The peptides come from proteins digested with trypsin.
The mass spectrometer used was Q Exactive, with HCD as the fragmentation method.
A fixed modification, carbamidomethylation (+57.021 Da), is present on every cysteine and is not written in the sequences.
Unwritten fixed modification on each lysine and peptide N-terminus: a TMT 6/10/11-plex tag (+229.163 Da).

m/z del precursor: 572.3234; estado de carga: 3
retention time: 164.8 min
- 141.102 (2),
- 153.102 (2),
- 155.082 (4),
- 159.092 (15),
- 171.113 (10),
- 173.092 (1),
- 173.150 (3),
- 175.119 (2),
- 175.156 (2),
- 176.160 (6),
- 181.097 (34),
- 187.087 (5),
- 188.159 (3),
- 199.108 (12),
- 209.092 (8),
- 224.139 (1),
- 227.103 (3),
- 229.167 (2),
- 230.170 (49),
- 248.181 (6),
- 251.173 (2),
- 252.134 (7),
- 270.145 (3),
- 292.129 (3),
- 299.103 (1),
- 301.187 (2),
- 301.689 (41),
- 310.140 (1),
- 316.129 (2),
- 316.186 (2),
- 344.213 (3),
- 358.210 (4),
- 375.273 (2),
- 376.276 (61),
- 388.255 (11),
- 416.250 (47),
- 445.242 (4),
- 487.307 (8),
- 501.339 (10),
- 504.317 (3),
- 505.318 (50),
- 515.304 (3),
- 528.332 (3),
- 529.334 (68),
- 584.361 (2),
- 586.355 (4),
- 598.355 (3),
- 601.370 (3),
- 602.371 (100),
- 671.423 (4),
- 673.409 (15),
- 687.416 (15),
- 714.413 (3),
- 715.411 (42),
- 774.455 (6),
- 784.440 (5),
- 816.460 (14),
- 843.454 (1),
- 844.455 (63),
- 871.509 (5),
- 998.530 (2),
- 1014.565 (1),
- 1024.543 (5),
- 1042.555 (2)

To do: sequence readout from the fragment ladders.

A neutral mass of 1713.948 Da follows from the precursor at m/z 572.3234 with charge 3+.

y ions in order from the C-terminus, measured from water plus a proton (19.018):
y1 376.276: +357.258 = K(+229.16)
y2 505.318: +129.042 = E
y3 602.371: +97.053 = P
y4 673.409: +71.038 = A
y5 774.455: +101.046 = T
y6 871.509: +97.054 = P
Delta mass, final y ion to intact peptide (MH+): 843.45 = an unresolved gap

Start at 1.007 (a proton) and follow the b series from the N-terminus:
b1 416.250: +415.243 = W with the terminal +229.16
b2 529.334: +113.084 = L/I
b3 715.411: +186.077 = W
b4 844.455: +129.044 = E
b6 1042.555: +198.100 = tentatively P + T, order unknown

Matched peptide: WLWEPTAPEK. Calculated mass: 1713.950 Da. The steps do not tell L from I, so the letters chosen there are not shown by the ladders.

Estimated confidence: secure, 99%
Ions assigned: y3 (602.37), b2 (529.33), b4 (844.46), y1 (376.28), y2 (505.32), intact tag (230.17), b1 (416.25), b3 (715.41), y3^2+ (301.69), internal PT-H2O (181.10), y4 (673.41), a3 (687.42), imm. W (159.09), a4 (816.46), internal PT (199.11), a1 (388.26), internal PT-CO (171.11), a2 (501.34), y2-H2O (487.31), internal EP-H2O (209.09), internal PTA-H2O (252.13), y5 (774.46), b6-H2O (1024.54), y6 (871.51), internal TA-H2O (155.08), internal PTA (270.15), internal EP (227.10), b6 (1042.56), y3-H2O (584.36), internal WE (316.13), a6 (1014.57), internal TA (173.09)